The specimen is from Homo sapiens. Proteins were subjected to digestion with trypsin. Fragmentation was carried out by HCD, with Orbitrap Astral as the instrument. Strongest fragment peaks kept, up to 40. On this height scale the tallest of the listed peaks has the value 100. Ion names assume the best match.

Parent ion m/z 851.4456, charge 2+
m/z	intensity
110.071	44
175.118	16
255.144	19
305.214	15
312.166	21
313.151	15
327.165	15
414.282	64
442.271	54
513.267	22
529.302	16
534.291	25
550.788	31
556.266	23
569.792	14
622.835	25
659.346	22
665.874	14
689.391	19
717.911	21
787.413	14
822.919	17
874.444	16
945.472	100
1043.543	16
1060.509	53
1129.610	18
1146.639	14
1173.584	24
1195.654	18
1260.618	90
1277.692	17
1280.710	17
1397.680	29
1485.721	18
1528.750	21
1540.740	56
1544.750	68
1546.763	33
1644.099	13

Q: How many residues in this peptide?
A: 14 residues long.

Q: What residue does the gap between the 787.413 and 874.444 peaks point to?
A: The peaks are 87.031 apart, matching serine (S) with residue mass 87.032.

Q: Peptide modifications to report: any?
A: Yes, as follows: a TMTpro tag on the N-terminus.

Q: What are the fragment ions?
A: 175.118: y1, 659.346: y7, 787.413: y8, 874.444: y9, 945.472: y10, 1060.509: y11, 1173.584: y12, 1260.618: y13, 442.271: b1, 529.302: b2, 1043.543: b7, 550.788: b8++, 255.144: y2-NH3, 312.166: y3-NH3, 513.267: b7-H2O++, 414.282: a1, 327.165: internal-ATGP, 110.071: Imm-H, 305.214: intact tag

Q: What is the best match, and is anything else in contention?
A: (+304.21)-HSLDASQGTATGPR
Estimated probability: 0.99
Close rivals: none

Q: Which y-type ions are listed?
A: y1, y7, y8, y9, y10, y11, y12 and y13.

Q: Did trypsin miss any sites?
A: Zero missed sites.

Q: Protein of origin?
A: Pyruvate dehydrogenase protein X component, mitochondrial (PDHX, O00330), residues 195 to 208.